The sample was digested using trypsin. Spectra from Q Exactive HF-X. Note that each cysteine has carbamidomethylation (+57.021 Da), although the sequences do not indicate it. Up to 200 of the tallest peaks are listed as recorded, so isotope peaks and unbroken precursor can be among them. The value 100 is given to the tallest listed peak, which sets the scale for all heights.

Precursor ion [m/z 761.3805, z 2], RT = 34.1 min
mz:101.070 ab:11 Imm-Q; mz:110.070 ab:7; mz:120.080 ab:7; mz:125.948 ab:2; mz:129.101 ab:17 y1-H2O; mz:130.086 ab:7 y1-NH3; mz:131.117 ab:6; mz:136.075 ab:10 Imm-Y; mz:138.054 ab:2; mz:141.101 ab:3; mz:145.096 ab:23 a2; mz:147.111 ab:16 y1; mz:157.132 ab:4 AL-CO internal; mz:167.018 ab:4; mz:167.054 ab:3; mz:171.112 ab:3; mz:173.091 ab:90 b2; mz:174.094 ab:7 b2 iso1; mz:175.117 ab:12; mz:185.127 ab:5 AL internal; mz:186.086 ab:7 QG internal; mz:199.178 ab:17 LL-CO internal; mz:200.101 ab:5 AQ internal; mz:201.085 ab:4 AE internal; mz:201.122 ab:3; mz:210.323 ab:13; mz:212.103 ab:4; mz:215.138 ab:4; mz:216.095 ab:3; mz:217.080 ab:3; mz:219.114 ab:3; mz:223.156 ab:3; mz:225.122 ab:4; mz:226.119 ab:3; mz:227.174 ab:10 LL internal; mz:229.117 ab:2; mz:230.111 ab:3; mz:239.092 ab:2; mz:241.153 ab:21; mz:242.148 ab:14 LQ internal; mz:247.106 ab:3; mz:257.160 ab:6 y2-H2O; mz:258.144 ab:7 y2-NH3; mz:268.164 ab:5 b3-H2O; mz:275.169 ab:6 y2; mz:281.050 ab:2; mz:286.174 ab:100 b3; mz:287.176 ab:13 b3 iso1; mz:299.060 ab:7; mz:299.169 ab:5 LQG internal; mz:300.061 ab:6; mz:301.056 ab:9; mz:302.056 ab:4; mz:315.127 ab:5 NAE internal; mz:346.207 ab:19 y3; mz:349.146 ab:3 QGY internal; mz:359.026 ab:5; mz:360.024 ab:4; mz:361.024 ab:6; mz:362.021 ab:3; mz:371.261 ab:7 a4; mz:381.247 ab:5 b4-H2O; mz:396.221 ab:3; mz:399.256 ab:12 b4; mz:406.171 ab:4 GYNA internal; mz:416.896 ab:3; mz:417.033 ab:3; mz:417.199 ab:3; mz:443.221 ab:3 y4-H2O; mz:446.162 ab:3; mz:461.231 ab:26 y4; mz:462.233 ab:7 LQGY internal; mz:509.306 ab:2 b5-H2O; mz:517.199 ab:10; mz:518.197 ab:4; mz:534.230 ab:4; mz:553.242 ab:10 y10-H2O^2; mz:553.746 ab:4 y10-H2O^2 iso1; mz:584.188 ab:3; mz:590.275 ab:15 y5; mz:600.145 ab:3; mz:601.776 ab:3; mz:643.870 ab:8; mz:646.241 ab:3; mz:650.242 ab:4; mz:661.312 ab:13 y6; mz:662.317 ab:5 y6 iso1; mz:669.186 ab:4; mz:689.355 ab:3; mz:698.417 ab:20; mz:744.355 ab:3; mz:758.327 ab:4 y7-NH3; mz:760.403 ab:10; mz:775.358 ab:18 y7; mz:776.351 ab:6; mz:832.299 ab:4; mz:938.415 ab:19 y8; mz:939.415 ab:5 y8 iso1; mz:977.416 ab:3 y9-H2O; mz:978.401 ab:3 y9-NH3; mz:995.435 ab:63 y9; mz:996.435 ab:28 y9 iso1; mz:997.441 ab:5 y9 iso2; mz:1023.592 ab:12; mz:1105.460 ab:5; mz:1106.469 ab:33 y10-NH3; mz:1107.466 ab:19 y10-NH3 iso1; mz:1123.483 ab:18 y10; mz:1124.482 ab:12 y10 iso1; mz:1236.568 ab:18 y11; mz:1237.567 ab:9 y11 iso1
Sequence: TALLQGYNAEDAQK
Estimated probability: 0.65
Competing matches: TALLQGYNEADAQK (0.35)
Different peptides fit this precursor.